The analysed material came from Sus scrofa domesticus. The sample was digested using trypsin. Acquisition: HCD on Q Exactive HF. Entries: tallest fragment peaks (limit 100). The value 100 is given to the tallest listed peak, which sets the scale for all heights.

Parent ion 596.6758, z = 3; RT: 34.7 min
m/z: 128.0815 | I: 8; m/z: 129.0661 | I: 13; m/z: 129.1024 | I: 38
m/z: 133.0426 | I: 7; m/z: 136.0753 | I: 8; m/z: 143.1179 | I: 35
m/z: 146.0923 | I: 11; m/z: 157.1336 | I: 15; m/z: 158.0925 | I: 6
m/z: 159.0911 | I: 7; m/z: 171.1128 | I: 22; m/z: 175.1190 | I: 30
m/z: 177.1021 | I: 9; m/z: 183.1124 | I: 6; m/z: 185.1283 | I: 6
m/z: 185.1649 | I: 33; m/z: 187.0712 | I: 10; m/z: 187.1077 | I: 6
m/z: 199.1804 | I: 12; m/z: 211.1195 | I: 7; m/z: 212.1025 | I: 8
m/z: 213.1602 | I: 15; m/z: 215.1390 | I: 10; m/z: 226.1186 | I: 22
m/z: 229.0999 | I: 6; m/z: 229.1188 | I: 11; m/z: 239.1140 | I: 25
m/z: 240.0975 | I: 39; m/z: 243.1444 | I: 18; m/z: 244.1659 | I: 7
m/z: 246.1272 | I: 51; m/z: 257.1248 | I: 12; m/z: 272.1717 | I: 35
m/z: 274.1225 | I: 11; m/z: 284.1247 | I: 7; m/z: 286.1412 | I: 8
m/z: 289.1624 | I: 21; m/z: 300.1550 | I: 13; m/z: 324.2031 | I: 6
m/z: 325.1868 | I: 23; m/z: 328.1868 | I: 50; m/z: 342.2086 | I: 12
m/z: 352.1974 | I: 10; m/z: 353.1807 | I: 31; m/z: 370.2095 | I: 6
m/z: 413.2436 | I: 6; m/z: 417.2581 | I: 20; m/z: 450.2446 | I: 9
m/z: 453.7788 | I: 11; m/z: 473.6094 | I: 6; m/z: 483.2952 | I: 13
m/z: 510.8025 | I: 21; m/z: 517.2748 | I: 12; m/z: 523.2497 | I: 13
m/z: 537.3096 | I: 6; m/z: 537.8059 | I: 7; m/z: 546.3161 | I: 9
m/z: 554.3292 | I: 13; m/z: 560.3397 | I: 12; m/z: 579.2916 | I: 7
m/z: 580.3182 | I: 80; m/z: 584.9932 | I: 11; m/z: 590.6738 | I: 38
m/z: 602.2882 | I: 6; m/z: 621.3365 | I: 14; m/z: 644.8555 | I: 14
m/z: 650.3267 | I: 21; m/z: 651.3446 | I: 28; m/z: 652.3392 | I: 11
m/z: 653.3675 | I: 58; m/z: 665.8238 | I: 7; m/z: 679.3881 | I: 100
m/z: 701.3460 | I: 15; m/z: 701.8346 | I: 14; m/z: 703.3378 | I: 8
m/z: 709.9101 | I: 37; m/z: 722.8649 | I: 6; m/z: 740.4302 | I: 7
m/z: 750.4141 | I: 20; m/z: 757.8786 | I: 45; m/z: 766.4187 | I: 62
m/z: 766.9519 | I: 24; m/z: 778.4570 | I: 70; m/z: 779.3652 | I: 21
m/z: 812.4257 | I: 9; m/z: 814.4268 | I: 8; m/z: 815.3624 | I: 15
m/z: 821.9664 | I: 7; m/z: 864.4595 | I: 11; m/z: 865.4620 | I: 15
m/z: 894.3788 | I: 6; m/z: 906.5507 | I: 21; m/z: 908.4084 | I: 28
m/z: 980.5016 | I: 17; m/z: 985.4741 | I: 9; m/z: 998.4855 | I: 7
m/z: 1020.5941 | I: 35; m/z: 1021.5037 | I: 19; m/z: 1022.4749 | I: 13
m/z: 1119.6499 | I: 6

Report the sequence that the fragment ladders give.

A neutral mass of 1787.006 Da follows from the precursor at m/z 596.6758 with charge 3+.

From the C-terminus, the y series, with water plus one proton (19.018) as its origin:
y1 175.1190: +156.1012 = R
y? 289.1624: +114.0434 = a gap consistent with N, or G + G
y? 417.2581: +128.0957 = K
y? 580.3182: +163.0601 = Y
y? 679.3881: +99.0699 = V
y? 778.4570: +99.0689 = V
y? 906.5507: +128.0937 = K
y? 1020.5941: +114.0434 = N
From the end of the y ladder to the whole peptide (MH+): 767.42 = a stretch of undetermined residues

b ions read from the N-terminal end; the starting point is a proton (1.007):
b2 257.1248: +256.1175 = a gap consistent with Q + Q
b3 370.2095: +113.0847 = L/I
b4 483.2952: +113.0857 = L/I

Between the cleavages of b 483.2952 and y 1020.5941, by the precursor mass: 285.13 = a gap (could be E + R, or V + W, in either order)

Sequence with mass gaps: [256.1175]LL[285.13]NKVVYK[114.0434]R. L stands for leucine or isoleucine, which have the same mass.

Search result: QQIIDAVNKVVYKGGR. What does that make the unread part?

QQ accounts for the 256.1175 gap (calc. 256.117).
DAV accounts for the 285.13 gap (calc. 285.132).
GG accounts for the 114.0434 gap (calc. 114.043).
Calculated mass 1787.005 Da; observed 1787.006 Da.

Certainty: 0.99
Annotated peaks:
136.0753	Imm-Y
143.1179	internal AV-28
158.0925	y(1)-17
171.1128	internal AV
175.1190	y(1)
187.0712	internal DA
229.1188	internal ID
239.1140	b(2)-18
240.0975	b(2)-17
243.1444	internal NK
257.1248	b(2)
286.1412	internal DAV
289.1624	y(3)
300.1550	internal IDA
352.1974	b(3)-18
353.1807	b(3)-17
370.2095	b(3)
417.2581	y(4)
453.7788	y(8)^2
473.6094	y(13)^3
483.2952	b(4)
510.8025	y(9)^2
546.3161	b(10)-18^2
560.3397	y(10)^2
580.3182	y(5)
590.6738	p-18^3
644.8555	y(12)-17^2
651.3446	b(6)-18
653.3675	y(12)^2
679.3881	y(6)
709.9101	y(13)^2
750.4141	b(7)-18
778.4570	y(7)
821.9664	y(15)-17^2
864.4595	b(8)-18
906.5507	y(8)
1020.5941	y(9)